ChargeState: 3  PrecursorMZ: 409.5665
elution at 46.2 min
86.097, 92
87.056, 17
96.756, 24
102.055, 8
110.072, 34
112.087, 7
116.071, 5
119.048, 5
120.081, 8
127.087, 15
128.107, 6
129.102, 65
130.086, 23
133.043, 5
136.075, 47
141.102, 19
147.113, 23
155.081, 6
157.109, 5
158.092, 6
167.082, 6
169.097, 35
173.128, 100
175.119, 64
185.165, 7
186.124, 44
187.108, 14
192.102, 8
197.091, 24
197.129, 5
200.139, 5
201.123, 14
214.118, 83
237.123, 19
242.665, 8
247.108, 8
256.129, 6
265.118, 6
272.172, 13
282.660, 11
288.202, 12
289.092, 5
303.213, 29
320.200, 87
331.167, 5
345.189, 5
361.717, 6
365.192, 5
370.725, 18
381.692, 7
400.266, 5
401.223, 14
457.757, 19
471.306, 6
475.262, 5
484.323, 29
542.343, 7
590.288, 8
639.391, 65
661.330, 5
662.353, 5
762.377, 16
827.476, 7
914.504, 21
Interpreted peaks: 175.119 = y(1) +R, 272.172 = y(2) +P, 400.266 = y(3) +K, 471.306 = y(4) +A, 542.343 = y(5) +A, 639.391 = y(6) +P, 320.200 = y(6)(2+), 370.725 = y(7)(2+) +T, 827.476 = y(8) +S, 914.504 = y(9) +S, 457.757 = y(9)(2+), 214.118 = b(2) +VN, 157.109 = y(1)-H2O, 158.092 = y(1)-NH3, 361.717 = y(7)-H2O(2+), 197.091 = b(2)-NH3, 186.124 = a(2), 87.056 = imm(N), 112.087 = imm(R-NH3)
Leading candidate: VNVSSTPAAKPR (confidence 0.99)
Modified residues: none
Molecular formula: C52H91N17O17
Monoisotopic mass: 1225.6779 Da
Error: -0.2 ppm
Intensity explained: 39%
Bonds covered: 10 of 11
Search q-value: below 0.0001
From protein: Uncharacterized protein (TRIADDRAFT_56191, B3RXF6)
Precursor neutral mass: 1225.678 Da

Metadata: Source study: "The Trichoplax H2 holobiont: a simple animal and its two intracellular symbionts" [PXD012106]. The sample was sourced from Trichoplax sp. H2. The sample: material: whole animals. Proteolytic enzyme: trypsin. Precursors were fragmented using HCD; instrument: Q Exactive.